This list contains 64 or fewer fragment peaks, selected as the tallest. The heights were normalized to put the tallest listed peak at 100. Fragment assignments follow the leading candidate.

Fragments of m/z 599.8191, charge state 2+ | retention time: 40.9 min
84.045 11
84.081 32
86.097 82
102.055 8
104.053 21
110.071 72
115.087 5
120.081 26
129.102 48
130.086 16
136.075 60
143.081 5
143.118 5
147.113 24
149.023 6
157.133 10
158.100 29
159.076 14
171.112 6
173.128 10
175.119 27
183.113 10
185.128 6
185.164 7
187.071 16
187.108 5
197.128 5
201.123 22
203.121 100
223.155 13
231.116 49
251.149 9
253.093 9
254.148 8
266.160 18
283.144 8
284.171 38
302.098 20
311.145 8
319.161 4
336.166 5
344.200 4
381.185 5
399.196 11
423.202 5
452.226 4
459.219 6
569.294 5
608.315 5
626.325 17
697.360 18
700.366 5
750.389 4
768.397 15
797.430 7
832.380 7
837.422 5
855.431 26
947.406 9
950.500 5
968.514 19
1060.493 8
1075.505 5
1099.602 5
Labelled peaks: 147.113 -> y(1); 284.171 -> y(2); 399.196 -> y(3); 626.325 -> y(6); 697.360 -> y(7); 768.397 -> y(8); 855.431 -> y(9); 968.514 -> y(10); 231.116 -> b(2); 344.200 -> b(3); 129.102 -> y(1)-H2O; 130.086 -> y(1)-NH3; 266.160 -> y(2)-H2O; 381.185 -> y(3)-H2O; 608.315 -> y(6)-H2O; 750.389 -> y(8)-H2O; 837.422 -> y(9)-H2O; 950.500 -> y(10)-H2O; 203.121 -> a(2); 115.087 -> internal AA-CO; 143.081 -> internal AA; 143.118 -> internal GI-CO; 159.076 -> internal SA; 171.112 -> internal GI; 173.128 -> internal LS-CO; 183.113 -> internal LS-H2O; 201.123 -> internal LS; 253.093 -> internal DH; 84.081 -> K-NH3 immonium; 86.097 -> L/I immonium; 104.053 -> M immonium; 110.071 -> H immonium
Rank 1: MVLSAAGGIDHK (probable, 90%)
Molecular formula: C51H87N15O16S
Calculated monoisotopic mass: 1197.6176 Da
Error: +5.0 ppm
Explained intensity: 67%
From protein: Mitochondrial-processing peptidase subunit beta (A0A3Q0KC72)
Residues: 222-233
Order not fixed by the main ion series: M1-V2, G7-I9

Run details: The sample was taken from Schistosoma mansoni. Sample details: material: male head; time: adult, 45 days after mouse infection; sex: male. Peptides were generated by digestion with trypsin.